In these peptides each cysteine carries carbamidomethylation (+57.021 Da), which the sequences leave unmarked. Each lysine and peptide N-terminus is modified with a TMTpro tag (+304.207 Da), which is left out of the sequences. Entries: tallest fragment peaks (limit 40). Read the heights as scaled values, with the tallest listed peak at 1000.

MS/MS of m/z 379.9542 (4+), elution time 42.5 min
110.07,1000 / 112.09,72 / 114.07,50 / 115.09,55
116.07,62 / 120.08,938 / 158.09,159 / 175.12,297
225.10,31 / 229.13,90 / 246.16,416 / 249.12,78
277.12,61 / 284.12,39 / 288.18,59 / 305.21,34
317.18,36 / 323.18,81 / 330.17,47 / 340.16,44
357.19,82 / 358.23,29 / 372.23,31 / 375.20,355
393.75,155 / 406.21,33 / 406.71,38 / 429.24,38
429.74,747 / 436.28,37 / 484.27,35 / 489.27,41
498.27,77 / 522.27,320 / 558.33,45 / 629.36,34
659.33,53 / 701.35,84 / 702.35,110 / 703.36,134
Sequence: NRPADHFEAR [very strong, 99%]
PTMs: only the fixed ones | Chemical formula: C59[13C]7H102N20[15N]2O19 | Calculated mass: 1515.7867 Da | Precursor error: +0.6 ppm | Explained intensity: 82% | Bonds covered: 7 of 9 | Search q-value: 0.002 | Protein: Acireductone dioxygenase (ADI1, Q9BV57) | Protein positions: 159-168 | Measured neutral mass: 1515.788 Da | Order not shown by the fragments: N1-R2, P3-A4
Identified fragments: 175.12 [y1], 246.16 [y2], 375.20 [y3], 522.27 [y4], 659.33 [y5], 330.17 [y5++], 288.18 [b2++], 372.23 [b4++], 429.74 [b5++], 498.27 [b6++], 158.09 [y1-NH3], 229.13 [y2-NH3], 357.19 [y3-H2O], 558.33 [b2-NH3], 489.27 [b6-H2O++], 249.12 [internal FE-CO], 277.12 [internal FE], 284.12 [internal PAD], 110.07 [imm(H)], 112.09 [imm(R-NH3)], 120.08 [imm(F)], 305.21 [whole tag]

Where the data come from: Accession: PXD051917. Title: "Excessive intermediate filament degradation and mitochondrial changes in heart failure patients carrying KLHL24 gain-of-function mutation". Material from Homo sapiens was analysed. Digestion: trypsin. Spectra were recorded on Orbitrap Exploris 480 using HCD fragmentation.